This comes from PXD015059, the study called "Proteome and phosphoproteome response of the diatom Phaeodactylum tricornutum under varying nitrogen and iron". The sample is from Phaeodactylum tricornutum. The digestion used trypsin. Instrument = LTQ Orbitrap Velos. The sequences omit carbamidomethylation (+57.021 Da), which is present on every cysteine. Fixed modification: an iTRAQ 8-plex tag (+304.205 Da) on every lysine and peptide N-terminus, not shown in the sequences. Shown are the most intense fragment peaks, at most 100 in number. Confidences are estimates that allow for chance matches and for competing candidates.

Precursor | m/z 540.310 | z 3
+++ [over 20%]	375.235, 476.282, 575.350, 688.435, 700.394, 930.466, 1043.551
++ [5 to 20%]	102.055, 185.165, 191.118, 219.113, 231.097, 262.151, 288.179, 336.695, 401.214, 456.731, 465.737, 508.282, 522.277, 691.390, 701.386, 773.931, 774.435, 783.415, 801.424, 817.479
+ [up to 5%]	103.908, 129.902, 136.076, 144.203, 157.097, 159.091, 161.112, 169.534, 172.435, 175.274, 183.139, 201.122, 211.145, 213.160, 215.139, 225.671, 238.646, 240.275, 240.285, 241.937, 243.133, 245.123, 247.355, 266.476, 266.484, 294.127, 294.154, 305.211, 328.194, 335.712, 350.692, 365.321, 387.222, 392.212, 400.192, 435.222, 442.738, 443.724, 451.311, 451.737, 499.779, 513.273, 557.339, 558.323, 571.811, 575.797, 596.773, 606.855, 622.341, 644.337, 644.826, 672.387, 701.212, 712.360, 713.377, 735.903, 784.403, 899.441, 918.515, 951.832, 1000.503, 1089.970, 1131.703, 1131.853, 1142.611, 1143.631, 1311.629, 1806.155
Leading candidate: DRLETIHQFR - 50%
Marked peaks:
102.055 imm E
294.154 y4²⁺
305.211 whole tag
336.695 b3-NH3²⁺
350.692 y5²⁺
392.212 y6-H2O²⁺
401.214 y6²⁺
451.737 b5-NH3²⁺
456.731 y7-H2O²⁺
465.737 y7²⁺
508.282 b6-NH3²⁺
513.273 y8-H2O²⁺
522.277 y8²⁺
558.323 b2-H2O
672.387 b3-NH3
783.415 y6-H2O
784.403 y6-NH3
801.424 y6
930.466 y7
1043.551 y8